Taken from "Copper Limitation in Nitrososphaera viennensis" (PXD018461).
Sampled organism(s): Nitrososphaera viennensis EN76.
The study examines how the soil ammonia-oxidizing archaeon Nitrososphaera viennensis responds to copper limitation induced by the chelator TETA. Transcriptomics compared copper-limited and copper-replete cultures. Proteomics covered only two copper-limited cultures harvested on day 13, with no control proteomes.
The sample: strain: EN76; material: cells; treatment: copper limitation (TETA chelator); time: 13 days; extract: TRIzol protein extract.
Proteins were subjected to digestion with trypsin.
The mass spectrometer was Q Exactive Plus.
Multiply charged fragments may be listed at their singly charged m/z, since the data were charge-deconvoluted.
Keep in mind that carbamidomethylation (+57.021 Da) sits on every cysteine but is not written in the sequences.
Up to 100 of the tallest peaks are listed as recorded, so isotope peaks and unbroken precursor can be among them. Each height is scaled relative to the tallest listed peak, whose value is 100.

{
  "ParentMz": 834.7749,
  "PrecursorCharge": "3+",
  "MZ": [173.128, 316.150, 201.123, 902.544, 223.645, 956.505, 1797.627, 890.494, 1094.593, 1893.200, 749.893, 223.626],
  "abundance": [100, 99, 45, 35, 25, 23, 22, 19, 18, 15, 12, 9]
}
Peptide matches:
  SLDYLMSFGERLSTPIVAYALR	weak, 60%
Ions assigned: 173.128 a2, 316.150 b3, 201.123 b2, 902.544 y8, 890.494 y16^2+